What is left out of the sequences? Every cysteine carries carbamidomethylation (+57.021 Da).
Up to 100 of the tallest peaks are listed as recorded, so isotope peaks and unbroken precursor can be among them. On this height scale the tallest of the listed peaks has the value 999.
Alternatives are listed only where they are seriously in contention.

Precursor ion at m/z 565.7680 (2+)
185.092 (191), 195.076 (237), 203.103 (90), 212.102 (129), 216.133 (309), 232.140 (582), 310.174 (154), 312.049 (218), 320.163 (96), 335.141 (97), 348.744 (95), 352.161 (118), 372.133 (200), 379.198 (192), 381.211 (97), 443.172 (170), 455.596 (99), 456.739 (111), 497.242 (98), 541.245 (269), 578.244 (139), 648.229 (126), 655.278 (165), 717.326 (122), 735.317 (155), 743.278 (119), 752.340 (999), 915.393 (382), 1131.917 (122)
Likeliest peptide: SKYPNCAYK, probability 0.99
Modifications: only the fixed ones
Elemental formula: C50H75N13O15S
Precursor mass error: -1.0 ppm
Explained intensity: 55%
Bond coverage: 6 of 8
Protein: Ribonuclease pancreatic (RNASE1, P61823)
Position in protein: 116-124
Specificity: one end was not made by the enzyme
Matched peaks:
752.340	y6
915.393	y7
216.133	b2
541.245	y4
372.133	PNC internal
379.198	b3
443.172	PNCA internal
655.278	y5
735.317	y6-NH3
310.174	y2
212.102	PN internal
381.211	y3

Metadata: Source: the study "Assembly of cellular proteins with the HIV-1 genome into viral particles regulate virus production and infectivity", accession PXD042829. Species sampled: Homo sapiens. Recorded for this sample: strain: SupT1; material: virion RNA interactome capture eluate (oligo(dT) capture of purified viral particles). The digest was prepared with trypsin. Recorded on Q Exactive. The peak lists were processed by MaxQuant, which moves fragments of known charge to their 1+ m/z.